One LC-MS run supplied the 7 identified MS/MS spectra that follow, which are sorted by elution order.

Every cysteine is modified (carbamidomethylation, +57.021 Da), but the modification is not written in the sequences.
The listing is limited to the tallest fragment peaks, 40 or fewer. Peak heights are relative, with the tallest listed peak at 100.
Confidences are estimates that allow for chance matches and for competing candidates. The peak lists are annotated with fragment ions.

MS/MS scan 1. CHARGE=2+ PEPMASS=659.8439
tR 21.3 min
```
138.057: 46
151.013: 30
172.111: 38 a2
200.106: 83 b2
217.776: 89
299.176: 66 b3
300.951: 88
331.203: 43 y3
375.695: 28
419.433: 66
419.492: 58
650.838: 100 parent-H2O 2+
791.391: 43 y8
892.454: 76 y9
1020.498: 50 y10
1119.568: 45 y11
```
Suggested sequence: QAVQTSAQSSPSK
Match confidence: 90%
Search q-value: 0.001 | Residues the ladder does not order: Q1-A2, S6-S10, P11-K13

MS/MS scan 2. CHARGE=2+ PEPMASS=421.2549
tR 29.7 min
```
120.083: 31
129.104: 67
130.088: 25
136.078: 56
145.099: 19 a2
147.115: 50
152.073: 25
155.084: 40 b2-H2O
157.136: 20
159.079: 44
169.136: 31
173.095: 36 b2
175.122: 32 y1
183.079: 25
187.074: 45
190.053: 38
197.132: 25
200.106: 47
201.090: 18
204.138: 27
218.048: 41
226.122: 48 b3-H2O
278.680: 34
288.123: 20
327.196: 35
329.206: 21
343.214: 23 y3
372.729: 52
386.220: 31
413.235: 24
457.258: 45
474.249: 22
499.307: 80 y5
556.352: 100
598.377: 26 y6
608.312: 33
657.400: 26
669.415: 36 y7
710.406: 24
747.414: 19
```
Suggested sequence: ATAVGVPAR
Match confidence: 99%
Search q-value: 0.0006 | Residues the ladder does not order: A1-T2, G5-V6, P7-A8

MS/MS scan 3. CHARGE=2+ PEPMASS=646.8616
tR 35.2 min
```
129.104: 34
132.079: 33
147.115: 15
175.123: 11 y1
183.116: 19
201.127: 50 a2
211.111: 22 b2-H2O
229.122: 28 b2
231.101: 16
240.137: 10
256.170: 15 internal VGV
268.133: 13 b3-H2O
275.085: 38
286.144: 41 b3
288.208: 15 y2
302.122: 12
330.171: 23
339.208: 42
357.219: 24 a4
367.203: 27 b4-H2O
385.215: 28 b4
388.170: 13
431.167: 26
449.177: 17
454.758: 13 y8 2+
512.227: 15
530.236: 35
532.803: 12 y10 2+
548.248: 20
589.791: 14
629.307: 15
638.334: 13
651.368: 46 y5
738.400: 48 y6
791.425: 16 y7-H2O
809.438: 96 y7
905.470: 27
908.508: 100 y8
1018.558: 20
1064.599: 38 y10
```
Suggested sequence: EVGVVASPHELR
Match confidence: 99%
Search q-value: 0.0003 | Residues the ladder does not order: E1-V2, P8-E10

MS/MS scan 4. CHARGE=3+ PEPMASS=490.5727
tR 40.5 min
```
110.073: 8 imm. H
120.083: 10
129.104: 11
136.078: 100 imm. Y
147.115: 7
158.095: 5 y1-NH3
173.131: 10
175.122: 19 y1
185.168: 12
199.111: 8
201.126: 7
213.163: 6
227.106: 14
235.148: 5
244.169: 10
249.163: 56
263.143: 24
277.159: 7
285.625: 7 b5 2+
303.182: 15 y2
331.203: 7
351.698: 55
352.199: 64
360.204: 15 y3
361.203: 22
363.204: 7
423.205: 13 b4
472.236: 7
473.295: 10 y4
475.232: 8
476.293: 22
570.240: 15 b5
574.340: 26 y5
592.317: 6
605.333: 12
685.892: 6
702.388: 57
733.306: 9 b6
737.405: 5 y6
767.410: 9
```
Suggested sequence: HDGLM(ox)YYTIGQR
Match confidence: 99%
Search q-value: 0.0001 | Residues the ladder does not order: H1-L4

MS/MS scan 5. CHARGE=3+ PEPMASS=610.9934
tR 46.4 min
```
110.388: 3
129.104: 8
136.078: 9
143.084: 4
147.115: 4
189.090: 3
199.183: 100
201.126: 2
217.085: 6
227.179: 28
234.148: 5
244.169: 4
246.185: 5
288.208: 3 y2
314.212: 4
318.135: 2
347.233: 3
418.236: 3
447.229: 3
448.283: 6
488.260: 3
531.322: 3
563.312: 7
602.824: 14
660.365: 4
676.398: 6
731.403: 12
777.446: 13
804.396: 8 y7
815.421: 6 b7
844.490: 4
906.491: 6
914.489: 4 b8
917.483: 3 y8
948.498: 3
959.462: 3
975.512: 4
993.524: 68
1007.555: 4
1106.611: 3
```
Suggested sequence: LREMGVEVISENEGLR
Match confidence: 90%
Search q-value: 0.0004 | Residues the ladder does not order: L1-E7, S10-G14, L15-R16
Probable co-eluting peptide: QSYIAEIGDVK, charge 2, m/z 611.83; its peaks: 147.115: y1, 246.185: y2, 418.236: y4, 531.322: y5, 660.365: y6, 731.403: y7, 844.490: y8, 1007.555: y9

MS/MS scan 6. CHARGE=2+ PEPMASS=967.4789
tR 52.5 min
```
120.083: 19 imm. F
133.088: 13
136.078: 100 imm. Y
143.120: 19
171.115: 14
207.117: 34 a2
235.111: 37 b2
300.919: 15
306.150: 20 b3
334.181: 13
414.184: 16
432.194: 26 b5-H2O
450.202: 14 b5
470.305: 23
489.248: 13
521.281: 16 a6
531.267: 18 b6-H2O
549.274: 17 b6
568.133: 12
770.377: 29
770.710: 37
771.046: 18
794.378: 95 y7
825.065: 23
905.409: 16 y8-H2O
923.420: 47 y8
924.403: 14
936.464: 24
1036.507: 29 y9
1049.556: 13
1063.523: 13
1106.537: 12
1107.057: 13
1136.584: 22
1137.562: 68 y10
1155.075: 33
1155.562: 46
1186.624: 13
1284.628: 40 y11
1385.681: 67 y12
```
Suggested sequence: SFASGVTFTIEPNGSYEK
Match confidence: 99%
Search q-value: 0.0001 | Residues the ladder does not order: S1-F2, S4-G5, P12-K18

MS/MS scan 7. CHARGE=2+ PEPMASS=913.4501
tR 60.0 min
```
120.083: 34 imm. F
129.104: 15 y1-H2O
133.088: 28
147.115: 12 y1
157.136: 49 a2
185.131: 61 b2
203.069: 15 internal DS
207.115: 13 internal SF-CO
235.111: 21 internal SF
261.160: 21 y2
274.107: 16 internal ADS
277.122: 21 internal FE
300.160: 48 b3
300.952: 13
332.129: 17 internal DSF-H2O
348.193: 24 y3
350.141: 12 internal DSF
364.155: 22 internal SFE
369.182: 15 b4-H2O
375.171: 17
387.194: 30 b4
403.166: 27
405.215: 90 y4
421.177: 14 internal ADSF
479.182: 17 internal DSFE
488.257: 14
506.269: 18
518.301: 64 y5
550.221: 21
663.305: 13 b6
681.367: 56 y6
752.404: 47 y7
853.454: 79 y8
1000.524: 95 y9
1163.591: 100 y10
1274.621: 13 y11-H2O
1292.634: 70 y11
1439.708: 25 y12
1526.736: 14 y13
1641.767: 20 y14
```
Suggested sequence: IADSFEYFTAYLGSNK
Match confidence: 99%
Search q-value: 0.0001 | Residues the ladder does not order: I1-A2

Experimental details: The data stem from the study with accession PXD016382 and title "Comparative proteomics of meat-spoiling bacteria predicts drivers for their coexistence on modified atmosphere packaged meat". The sample: material: bacterial cells; medium: meat simulation medium; time: exponential growth phase. The protease here was trypsin. The instrument was Q Exactive HF-X, and the fragmentation method was HCD.